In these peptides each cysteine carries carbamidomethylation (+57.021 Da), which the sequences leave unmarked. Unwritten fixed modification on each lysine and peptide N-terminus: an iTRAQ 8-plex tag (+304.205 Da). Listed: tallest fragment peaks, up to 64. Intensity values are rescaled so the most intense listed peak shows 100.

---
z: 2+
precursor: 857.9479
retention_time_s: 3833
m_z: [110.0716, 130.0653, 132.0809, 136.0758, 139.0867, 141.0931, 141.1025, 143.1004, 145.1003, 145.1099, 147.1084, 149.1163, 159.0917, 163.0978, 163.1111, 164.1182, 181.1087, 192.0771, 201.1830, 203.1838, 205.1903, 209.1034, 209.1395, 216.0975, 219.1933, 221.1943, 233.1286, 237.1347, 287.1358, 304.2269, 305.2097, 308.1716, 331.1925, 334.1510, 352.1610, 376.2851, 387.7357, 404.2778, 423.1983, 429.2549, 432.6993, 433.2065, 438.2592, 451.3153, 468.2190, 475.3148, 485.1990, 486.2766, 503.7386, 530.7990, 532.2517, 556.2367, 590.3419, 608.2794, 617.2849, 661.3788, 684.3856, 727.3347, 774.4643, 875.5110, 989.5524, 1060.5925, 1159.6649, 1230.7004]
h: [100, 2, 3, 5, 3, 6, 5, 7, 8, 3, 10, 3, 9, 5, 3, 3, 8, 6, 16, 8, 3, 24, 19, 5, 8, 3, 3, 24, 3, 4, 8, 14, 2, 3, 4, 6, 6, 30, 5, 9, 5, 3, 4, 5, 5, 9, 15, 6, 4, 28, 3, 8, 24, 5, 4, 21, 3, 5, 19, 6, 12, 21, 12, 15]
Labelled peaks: 485.1990: y4, 556.2367: y5 +A, 404.2778: b1 +V, 475.3148: b2 +A, 590.3419: b3 +D, 661.3788: b4 +A, 774.4643: b5 +L, 875.5110: b6 +T, 989.5524: b7 +N, 1060.5925: b8 +A, 1159.6649: b9 +V, 1230.7004: b10 +A, 684.3856: b11^2 +H, 376.2851: a1, 181.1087: int AH-CO, 209.1034: int AH, 209.1395: int HV-CO, 216.0975: int TN, 237.1347: int HV, 287.1358: int TNA, 308.1716: int VAH, 352.1610: int HVD, 423.1983: int AHVD, 110.0716: Imm-H, 305.2097: intact tag
Putative peptide: VADALTNAVAHVDD
Est. probability: 0.99
Calculated mass: 1713.8840 Da | Precursor error: -1.6 ppm | From protein: Hemoglobin subunit alpha (HBA1, P69905) | Residues: 63-76 | Taxon: Homo sapiens | Cleavage: one end was not made by the enzyme

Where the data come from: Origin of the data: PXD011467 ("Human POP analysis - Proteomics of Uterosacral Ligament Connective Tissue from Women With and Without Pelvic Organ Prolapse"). The sample was obtained from Homo sapiens. The study looks for proteins that differ in uterosacral ligament connective tissue between women with pelvic organ prolapse and control women. Tissue from four prolapse patients and four controls was labelled with iTRAQ, and the labelled samples were pooled and analysed together; candidates were checked by western blot. Proteolytic enzyme: trypsin. Note that the instrument was Q Exactive.